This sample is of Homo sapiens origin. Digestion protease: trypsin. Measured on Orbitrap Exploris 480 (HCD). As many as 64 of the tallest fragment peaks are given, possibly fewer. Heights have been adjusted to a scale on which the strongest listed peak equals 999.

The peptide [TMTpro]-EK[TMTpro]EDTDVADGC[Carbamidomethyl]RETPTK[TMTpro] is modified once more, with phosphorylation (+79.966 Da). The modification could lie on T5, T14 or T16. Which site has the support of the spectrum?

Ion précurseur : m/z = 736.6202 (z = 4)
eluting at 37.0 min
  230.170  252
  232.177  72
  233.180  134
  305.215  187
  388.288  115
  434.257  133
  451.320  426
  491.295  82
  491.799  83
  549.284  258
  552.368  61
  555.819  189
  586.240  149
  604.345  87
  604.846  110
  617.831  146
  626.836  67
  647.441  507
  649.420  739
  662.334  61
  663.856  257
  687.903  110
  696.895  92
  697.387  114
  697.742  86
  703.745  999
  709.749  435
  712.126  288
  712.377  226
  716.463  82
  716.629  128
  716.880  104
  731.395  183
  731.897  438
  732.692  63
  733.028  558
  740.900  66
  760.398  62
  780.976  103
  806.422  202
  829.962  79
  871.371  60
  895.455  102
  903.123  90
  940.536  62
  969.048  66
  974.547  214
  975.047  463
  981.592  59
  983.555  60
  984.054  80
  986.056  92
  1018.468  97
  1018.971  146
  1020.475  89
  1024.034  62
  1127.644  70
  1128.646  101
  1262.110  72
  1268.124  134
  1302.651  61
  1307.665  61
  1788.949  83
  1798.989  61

y2+ at 552.368 and y3+ at 649.420: consistent with T14, not with T16. Localization to T14 is in line with b12+++ at 662.334, b6++ at 663.856 and b9++ at 806.422; localization to T5 is not. The peptide is [TMTpro]-EK[TMTpro]EDTDVADGC[Carbamidomethyl]RET[Phospho]PTK[TMTpro]; the site is T14.

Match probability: 98%
Assigned peaks:
- 451.32: y1+
- 552.37: y2+
- 649.42: y3+
- 434.26: b1+
- 555.82: b4++
- 663.86: b6++
- 806.42: b9++
- 662.33: b12+++
- 549.28: y6-H2O++
- 617.83: y8-H3PO4++
- 760.40: y11-H3PO4++
- 712.13: parent-H3PO4++++
- 305.22: whole tag
- 712.38: parent-H3PO4++++ M+1